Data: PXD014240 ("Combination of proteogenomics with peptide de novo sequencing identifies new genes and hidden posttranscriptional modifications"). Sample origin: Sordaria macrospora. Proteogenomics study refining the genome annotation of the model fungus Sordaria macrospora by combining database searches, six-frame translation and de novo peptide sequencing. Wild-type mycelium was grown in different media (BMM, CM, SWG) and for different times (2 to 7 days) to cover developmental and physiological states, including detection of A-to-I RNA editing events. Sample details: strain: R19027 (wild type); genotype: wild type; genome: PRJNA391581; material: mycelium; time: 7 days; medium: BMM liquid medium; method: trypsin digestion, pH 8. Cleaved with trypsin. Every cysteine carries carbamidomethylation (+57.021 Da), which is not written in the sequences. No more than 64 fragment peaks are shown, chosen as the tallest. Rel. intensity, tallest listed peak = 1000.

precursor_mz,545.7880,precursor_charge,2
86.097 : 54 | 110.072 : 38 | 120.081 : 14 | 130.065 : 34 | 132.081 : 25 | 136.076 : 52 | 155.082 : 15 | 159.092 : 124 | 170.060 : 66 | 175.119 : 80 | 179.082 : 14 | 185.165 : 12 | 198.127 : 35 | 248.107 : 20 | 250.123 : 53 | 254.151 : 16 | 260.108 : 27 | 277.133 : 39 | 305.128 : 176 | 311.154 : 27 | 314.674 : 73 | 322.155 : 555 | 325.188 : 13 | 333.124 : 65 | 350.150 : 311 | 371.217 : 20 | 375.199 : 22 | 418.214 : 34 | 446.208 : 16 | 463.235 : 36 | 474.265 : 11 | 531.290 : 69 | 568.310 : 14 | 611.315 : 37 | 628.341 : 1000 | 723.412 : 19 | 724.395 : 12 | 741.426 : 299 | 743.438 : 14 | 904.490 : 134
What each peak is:
- y1 +R, 175.119
- y3 +AE, 375.199
- y4 +V, 474.265
- y5 +G, 531.290
- y6 +P, 628.341
- y6++, 314.674
- y7 +L, 741.426
- y7++, 371.217
- y8 +Y, 904.490
- b2 +WY, 350.150
- b3 +L, 463.235
- y6-NH3, 611.315
- y7-H2O, 723.412
- y7-NH3, 724.395
- a2, 322.155
- internal PG, 155.082
- internal PGV, 254.151
- internal PGVA, 325.188
- imm L/I, 86.097
- imm Y, 136.076
- imm W, 159.092
Putative peptide: WYLPGVAER (99%)
Mods: none
Molecular formula: C52H75N13O13
Precursor error: +0.7 ppm
Share of listed intensity explained: 80%
Cleavages seen: 7 of 8
Neutral mass: 1089.561 Da
Peptide ends: one end was not made by the enzyme
Order taken from the database: A7-E8